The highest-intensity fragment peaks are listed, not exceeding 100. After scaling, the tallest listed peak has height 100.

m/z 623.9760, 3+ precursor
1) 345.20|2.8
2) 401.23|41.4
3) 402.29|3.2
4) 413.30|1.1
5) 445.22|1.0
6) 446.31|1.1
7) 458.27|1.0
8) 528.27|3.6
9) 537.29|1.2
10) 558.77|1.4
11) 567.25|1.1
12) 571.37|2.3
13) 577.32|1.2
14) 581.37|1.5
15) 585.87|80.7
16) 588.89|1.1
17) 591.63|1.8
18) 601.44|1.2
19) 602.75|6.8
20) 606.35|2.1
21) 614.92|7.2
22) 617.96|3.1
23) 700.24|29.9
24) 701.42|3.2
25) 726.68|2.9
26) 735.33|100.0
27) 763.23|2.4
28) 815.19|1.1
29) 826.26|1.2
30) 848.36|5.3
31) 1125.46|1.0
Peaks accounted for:
| m/z | ion |
|---|---|
| 345.20 | b1 |
| 401.23 | y3 |
| 402.29 | y3 isotope |
| 528.27 | b7^2+ |
| 585.87 | b8^2+ |
| 617.96 | parent-H2O^3+ |
| 700.24 | y6 |
| 701.42 | y6 isotope |
| 735.33 | b11^2+ |
| 763.23 | y13^2+ |
| 848.36 | b13^2+ |
Top hit: [+229.1629]-DLPNRTEDPSDPER
Match confidence: very strong, 99%
Chemical formula: C74[13C]4H125N22[15N]O30
Calculated monoisotopic mass: 1868.9067 Da
Error: -0.3 ppm
Intensity explained: 87%
Cleavages seen: 5 of 13
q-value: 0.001
Species: Mus musculus

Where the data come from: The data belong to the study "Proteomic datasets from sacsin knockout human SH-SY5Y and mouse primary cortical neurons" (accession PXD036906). The sample was taken from Mus musculus. Peptides were produced with trypsin as the protease. Fragmentation used: CID. Expect fragment mass errors of up to 0.5 m/z.